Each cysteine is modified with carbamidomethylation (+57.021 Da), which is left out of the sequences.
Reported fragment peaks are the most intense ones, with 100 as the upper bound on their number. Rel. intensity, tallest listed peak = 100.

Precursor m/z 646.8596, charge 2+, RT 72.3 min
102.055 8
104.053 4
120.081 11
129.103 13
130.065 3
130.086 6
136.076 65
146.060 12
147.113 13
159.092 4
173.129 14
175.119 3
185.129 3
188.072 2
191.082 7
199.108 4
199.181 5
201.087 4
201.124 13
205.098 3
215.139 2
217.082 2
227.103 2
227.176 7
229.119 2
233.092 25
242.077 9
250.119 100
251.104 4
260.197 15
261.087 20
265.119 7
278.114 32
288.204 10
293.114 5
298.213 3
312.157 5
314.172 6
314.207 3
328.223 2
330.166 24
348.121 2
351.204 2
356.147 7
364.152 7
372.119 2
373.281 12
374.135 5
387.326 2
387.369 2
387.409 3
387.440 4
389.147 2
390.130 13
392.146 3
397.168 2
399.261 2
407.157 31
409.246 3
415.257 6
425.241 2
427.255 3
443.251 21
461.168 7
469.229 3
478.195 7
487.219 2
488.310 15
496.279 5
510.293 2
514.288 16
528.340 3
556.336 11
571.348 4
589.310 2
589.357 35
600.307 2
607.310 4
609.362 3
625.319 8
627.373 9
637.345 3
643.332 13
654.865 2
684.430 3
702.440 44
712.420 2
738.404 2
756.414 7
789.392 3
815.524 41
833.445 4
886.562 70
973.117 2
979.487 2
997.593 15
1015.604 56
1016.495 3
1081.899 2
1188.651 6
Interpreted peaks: y1 +K (147.113) | y2 +L (260.197) | y3 +I (373.281) | y4 +D (488.310) | y5 +T (589.357) | y6 +L (702.440) | y7 +L (815.524) | y8 +A (886.562) | y9 +E (1015.604) | b2 +NY (278.114) | b3 +E (407.157) | b4 +A (478.195) | y1-H2O (129.103) | y1-NH3 (130.086) | y5-H2O (571.348) | y6-H2O (684.430) | y7-H2O++ (399.261) | y9-H2O (997.593) | b2-NH3 (261.087) | b3-H2O (389.147) | b3-NH3 (390.130) | b4-NH3 (461.168) | b9-NH3 (1016.495) | a2 (250.119) | int(AL) (185.129) | int(LL-CO) (199.181) | int(EA) (201.087) | int(DI-CO) (201.124) | int(LT) (215.139) | int(TD) (217.082) | int(LL) (227.176) | int(DI) (229.119) | int(YE-CO) (265.119) | int(YE) (293.114) | int(ALL) (298.213) | int(LTD-H2O) (312.157) | int(EAL) (314.172) | int(LLT) (328.223) | int(LTD) (330.166) | int(YEA) (364.152) | int(EALL) (427.255) | int(LLTD) (443.251) | imm E (102.055) | imm Y (136.076)
Assignment: NYEALLTDILK
ID confidence: secure, 99%
Other contenders: none found
Modifications: none
Molecular formula: C59H97N13O19
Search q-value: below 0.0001
Precursor neutral mass: 1291.705 Da

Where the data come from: The sample: organism: Treponema phagedenis; material: cell pellet. The protein sample was treated with trypsin for digestion. The mass spectrometer used for acquisition was Q Exactive.